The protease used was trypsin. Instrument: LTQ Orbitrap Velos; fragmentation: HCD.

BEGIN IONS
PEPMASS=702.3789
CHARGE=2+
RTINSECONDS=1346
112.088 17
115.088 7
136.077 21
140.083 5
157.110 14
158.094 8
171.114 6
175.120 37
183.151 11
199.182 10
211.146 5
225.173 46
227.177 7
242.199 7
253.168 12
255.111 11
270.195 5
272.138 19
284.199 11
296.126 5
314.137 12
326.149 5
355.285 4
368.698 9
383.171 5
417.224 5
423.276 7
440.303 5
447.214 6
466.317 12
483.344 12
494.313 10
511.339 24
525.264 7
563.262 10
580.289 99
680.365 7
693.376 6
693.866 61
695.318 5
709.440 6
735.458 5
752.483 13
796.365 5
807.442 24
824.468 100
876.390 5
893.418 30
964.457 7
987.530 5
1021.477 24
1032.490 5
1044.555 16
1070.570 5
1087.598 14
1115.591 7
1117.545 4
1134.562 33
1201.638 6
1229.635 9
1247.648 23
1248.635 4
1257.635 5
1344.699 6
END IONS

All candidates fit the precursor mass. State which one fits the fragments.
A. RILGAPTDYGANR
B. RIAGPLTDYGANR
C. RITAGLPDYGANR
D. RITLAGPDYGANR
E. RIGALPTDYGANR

Answer A: RILGAPTDYGANR. The b and y ion matches total 20 for A, 14 for B, 13 for C, 13 for D and 17 for E.

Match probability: 90%
Peak assignments: {"Imm-R-NH3": 112.09, "Imm-Y": 136.08, "y1-H2O": 157.11, "y1-NH3": 158.09, "int LG": 171.11, "y1": 175.12, "int IL-CO": 199.18, "int IL": 227.18, "a2": 242.20, "b2-NH3": 253.17, "b2": 270.20, "y2-NH3": 272.14, "int ILG": 284.20, "int PTD-H2O": 296.13, "int PTD": 314.14, "a3": 355.29, "y4": 417.22, "b4-NH3": 423.28, "b4": 440.30, "y8(2+)": 447.21, "a5": 483.34, "b5-NH3": 494.31, "b5": 511.34, "y5-NH3": 563.26, "y5": 580.29, "precursor-H2O(2+)": 693.38, "precursor-NH3(2+)": 693.87, "y6": 695.32, "b7": 709.44, "y7": 796.37, "b8-NH3": 807.44, "b8": 824.47, "y8-NH3": 876.39, "y8": 893.42, "y9": 964.46, "b9": 987.53, "y10": 1021.48, "b10": 1044.56, "a11": 1087.60, "b11": 1115.59, "y11-NH3": 1117.55, "y11": 1134.56, "a12": 1201.64, "b12": 1229.64, "y12": 1247.65}